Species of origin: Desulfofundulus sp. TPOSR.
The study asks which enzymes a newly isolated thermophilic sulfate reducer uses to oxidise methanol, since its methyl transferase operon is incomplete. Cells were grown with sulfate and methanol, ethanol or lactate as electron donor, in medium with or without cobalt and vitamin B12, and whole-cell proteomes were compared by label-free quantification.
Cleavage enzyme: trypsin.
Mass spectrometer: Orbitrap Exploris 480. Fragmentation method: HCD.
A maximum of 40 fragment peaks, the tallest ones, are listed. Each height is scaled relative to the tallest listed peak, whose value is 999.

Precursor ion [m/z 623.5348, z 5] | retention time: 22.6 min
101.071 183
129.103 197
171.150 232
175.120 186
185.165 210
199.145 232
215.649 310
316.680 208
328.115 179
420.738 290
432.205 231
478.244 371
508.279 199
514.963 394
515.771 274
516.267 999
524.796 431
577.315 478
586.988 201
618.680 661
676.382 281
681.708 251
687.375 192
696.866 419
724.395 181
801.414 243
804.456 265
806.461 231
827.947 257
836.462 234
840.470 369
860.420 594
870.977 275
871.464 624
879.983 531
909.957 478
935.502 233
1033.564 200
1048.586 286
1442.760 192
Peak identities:
- y6, 687.375
- y7, 801.414
- b7++, 432.205
- b18+++, 681.708
- b19+++, 724.395
- y1-H2O, 129.103
- Q immonium, 101.071
Possible sequences:
- REDVPEHVIAREKEVLAAQAANEGKPEK [60%]
Neutral mass: 3112.638 Da